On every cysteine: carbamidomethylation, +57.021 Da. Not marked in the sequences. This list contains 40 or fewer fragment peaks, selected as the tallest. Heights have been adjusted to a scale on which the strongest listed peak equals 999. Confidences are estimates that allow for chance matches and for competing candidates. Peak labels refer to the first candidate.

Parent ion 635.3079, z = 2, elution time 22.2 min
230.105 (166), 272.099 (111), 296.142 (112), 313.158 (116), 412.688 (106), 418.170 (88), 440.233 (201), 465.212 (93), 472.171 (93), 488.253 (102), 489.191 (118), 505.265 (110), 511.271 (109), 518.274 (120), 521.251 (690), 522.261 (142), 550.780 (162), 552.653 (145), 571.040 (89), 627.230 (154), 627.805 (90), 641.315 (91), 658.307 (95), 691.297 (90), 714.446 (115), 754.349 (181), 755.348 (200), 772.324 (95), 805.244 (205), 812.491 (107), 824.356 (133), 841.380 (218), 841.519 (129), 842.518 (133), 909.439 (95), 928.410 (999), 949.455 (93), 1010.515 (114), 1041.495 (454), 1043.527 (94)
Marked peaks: y3 +HQR at 440.233 | y4 +A at 511.271 | y5(2+) +N at 313.158 | y6 +E at 754.349 | y7 +S at 841.380 | y8 +S at 928.410 | y9 +L at 1041.495 | y9(2+) at 521.251 | y7-NH3 at 824.356
Putative peptide: DILSSENAHQR
How sure: very strong, 99%
Also possible: none close
Mods: none; Molecular formula: C51H84N18O20; Calculated monoisotopic mass: 1268.6109 Da; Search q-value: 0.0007; Observed mass: 1268.601 Da; Cleavage: one end was not made by the enzyme; Residues whose order the peaks leave open: D1-I2, H9-R11

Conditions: Conditions of this sample: organism: Macaca fascicularis; material: sperm. Cleavage enzyme: trypsin. For these measurements the instrument was timsTOF Pro.